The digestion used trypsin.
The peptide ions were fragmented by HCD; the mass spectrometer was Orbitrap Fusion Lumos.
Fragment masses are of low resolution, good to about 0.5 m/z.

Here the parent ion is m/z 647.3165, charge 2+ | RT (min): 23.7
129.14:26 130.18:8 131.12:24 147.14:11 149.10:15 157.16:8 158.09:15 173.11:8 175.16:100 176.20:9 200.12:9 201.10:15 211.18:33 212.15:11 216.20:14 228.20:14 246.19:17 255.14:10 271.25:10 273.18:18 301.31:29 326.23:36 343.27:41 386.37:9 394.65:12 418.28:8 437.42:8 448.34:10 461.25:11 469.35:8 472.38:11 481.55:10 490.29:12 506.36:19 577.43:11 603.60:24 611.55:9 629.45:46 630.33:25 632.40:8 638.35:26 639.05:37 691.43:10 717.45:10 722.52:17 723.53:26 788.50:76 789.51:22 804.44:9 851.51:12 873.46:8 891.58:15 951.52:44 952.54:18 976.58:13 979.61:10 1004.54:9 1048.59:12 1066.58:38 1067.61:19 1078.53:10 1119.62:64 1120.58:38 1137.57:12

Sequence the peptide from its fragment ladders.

The precursor sits at m/z 647.3165 with charge 2+, so the neutral mass is 1292.618 Da.

Beginning at water plus a proton (19.018), read the y ions from the C-terminus:
y1 175.16: +156.14 = R
y 490.29: +315.13 = a mass that would fit E + W
y 577.43: +87.14 = S
y 691.43: +114.00 = N
y 788.50: +97.07 = P
y 951.52: +163.02 = Y
y 1066.58: +115.06 = D
End of the y ladder to MH+: 227.05 = a mass that would fit A + R, or K/Q + V, or L/I + N

From a start of one proton (1.007), the b ions read from the N-terminal end:
b2 228.20: +227.19 = a mass that would fit A + R, or K/Q + V, or L/I + N
b3 343.27: +115.07 = D
b4 506.36: +163.09 = Y
b6 717.45: +211.09 = a mass that would fit N + P
b7 804.44: +86.99 = S
b8 891.58: +87.14 = S
b9 1004.54: +112.96 = L/I
b10 1119.62: +115.08 = D
Interval from the last b ion to the full peptide (MH+ less H2O): 156.00 = R

Result: <227.19>DYPNSSLDR, incomplete where a mass is shown. Mass does not tell L from I, so L stands for either.

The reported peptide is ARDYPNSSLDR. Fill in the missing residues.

227.19 = AR (calculated 227.138)
Whole peptide: calculated 1292.611 Da, measured 1292.618.

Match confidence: very strong
Peak assignments: 157.16 -> y1-H2O; 175.16 -> y1; 211.18 -> b2-NH3; 228.20 -> b2; 273.18 -> y2-NH3; 326.23 -> b3-NH3; 343.27 -> b3; 472.38 -> y4-H2O; 490.29 -> y4; 506.36 -> b4; 577.43 -> y5; 638.35 -> precursor-H2O^2; 691.43 -> y6; 717.45 -> b6; 788.50 -> y7; 789.51 -> y7+i; 804.44 -> b7; 873.46 -> b8-H2O; 891.58 -> b8; 951.52 -> y8; 952.54 -> y8+i; 976.58 -> a9; 1004.54 -> b9; 1048.59 -> y9-H2O; 1066.58 -> y9; 1067.61 -> y9+i; 1119.62 -> b10; 1120.58 -> b10+i